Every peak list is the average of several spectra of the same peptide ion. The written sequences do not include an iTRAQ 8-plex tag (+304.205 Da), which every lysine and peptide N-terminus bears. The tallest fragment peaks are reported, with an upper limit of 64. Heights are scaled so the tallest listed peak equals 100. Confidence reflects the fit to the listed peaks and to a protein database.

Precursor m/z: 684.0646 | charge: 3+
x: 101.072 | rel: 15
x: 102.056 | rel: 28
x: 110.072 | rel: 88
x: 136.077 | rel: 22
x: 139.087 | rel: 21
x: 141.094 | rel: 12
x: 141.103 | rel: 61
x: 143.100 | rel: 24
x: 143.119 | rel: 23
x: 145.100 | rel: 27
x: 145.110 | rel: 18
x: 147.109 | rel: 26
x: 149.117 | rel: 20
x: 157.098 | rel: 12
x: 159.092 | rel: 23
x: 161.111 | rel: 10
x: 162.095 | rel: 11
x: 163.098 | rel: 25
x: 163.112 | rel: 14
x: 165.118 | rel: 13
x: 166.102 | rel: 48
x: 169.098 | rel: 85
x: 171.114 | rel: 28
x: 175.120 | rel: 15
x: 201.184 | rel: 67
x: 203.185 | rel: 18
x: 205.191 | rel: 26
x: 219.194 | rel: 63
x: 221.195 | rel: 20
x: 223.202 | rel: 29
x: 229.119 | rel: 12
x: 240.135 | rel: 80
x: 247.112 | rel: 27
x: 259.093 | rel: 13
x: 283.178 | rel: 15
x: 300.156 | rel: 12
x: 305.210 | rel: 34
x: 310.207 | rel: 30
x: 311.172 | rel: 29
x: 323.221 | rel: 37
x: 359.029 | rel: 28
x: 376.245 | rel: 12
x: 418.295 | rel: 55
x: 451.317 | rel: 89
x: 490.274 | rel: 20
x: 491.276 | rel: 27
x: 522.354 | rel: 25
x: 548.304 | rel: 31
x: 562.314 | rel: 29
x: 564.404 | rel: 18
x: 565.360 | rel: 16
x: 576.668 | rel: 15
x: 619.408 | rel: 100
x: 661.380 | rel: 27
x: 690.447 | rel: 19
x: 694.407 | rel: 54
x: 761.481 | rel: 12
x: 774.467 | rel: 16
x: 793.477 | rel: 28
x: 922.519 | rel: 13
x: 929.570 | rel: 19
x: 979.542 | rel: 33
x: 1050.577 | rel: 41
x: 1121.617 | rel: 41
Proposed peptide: IFEVEGAAPAAAPAK - high, 99%
Modifications: only the fixed ones
Bond coverage: 13 of 14
Residues the ladder does not order: P9-A10
Fragment annotation: y3 619.408, y1 451.317, AAP internal 240.135, b1 418.295, b3 694.407, b7 1050.577, b8 1121.617, tag ion 305.210, b6 979.542, y3^2 310.207, AAPA internal 311.172, imm E 102.056, b4 793.477, y2 522.354, y7 929.570, y4 690.447, b2 565.360, b5 922.519, y5 761.481

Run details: Species sampled: Escherichia coli. MS/MS fragmentation: HCD.